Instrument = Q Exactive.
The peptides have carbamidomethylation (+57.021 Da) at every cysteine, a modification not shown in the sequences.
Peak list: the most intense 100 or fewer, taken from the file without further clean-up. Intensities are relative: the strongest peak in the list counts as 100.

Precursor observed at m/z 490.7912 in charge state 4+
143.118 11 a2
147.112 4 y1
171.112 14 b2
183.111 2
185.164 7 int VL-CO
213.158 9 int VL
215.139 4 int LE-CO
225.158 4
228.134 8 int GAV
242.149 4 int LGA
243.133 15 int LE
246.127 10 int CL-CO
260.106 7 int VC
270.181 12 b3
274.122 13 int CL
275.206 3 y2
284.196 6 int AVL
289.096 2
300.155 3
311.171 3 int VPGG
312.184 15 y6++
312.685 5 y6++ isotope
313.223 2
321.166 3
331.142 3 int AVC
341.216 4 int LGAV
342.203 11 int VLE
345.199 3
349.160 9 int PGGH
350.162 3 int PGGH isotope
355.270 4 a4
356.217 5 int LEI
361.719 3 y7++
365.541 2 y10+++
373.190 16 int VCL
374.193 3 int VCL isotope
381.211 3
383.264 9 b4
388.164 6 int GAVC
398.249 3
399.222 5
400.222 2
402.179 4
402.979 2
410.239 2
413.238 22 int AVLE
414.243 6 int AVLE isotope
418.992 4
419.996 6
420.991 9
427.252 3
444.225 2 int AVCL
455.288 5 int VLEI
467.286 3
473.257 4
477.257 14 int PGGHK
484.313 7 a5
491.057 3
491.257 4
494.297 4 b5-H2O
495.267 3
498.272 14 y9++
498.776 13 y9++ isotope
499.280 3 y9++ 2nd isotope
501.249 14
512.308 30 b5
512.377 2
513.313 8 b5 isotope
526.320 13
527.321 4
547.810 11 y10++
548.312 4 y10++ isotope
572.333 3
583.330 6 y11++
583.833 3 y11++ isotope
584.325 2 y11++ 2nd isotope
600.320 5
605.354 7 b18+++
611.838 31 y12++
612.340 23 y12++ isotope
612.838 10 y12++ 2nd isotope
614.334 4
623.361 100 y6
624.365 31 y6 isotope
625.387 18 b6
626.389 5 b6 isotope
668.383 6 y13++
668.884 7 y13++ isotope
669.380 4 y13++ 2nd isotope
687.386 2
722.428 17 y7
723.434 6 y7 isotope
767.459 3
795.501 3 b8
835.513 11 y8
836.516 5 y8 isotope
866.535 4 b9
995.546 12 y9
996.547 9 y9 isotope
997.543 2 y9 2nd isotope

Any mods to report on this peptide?
No modifications to list.

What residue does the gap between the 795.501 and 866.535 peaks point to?
Difference 71.034, in line with alanine (A) (residue mass 71.037).

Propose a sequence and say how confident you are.
VAVLEILGAVCLVPGGHKK (99%)

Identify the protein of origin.
Disheveled-associated activator of morphogenesis 1 (DAAM1, Q9Y4D1), residues 221 to 239; it is shared, with other genes numbering 1.

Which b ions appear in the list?
b2, b3, b4, b5, b6, b8, b9 and b18.